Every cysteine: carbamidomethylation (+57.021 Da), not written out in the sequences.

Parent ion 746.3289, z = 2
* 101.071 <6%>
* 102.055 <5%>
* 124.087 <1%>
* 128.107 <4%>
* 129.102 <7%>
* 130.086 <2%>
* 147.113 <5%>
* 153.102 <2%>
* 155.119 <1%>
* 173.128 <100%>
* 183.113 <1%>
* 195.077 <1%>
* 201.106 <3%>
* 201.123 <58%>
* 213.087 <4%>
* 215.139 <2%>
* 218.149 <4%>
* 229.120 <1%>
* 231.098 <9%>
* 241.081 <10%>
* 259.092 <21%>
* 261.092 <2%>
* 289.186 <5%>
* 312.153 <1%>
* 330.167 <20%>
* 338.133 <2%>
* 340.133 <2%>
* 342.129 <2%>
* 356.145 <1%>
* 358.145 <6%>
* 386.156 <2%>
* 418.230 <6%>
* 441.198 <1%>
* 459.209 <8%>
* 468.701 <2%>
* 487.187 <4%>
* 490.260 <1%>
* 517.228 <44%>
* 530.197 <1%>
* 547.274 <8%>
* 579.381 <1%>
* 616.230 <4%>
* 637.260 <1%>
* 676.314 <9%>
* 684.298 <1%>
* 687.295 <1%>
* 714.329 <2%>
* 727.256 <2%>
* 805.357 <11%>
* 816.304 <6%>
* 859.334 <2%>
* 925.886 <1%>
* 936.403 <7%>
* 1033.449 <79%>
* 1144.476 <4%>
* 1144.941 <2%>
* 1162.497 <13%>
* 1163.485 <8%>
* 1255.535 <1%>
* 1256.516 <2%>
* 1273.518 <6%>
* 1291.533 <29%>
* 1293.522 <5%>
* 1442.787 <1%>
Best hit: TVEEPMEEEEAAK (prob. 99%)
Modified residues: none
Mass error: -0.9 ppm
Share of listed intensity explained: 88%
Backbone bonds with an ion: 11 of 12
From protein: Endoplasmin (HSP90B1, P14625)
Position in protein: 288-300
Annotation: a2 173.13 | y9 1033.45 | b2 201.12 | y9^2 517.23 | y11 1291.53 | EE internal 259.09 | b3 330.17 | y10 1162.50 | y7 805.36 | EE-H2O internal 241.08 | y6 676.31 | EE-CO internal 231.10 | y5 547.27 | b4 459.21 | y8 936.40 | y1-H2O 129.10 | y11-H2O 1273.52 | y4 418.23 | EPM internal 358.15 | y3 289.19 | y1 147.11 | immonium E 102.06 | PMEEE internal 616.23 | y2 218.15 | y10-H2O 1144.48 | EEPM internal 487.19 | y1-NH3 130.09 | EEP-H2O internal 338.13 | ME internal 261.09 | y8^2 468.70 | EPM-H2O internal 340.13 | b4-H2O 441.20 | y11-H2O^2 637.26 | b6 687.30 | b3-H2O 312.15 | b2-H2O 183.11 | EEP internal 356.15 | VE internal 229.12

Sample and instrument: The sample is from Homo sapiens. Proteins analysed by LC-MS/MS on a Q Exactive. The technique used to fragment the peptides was HCD.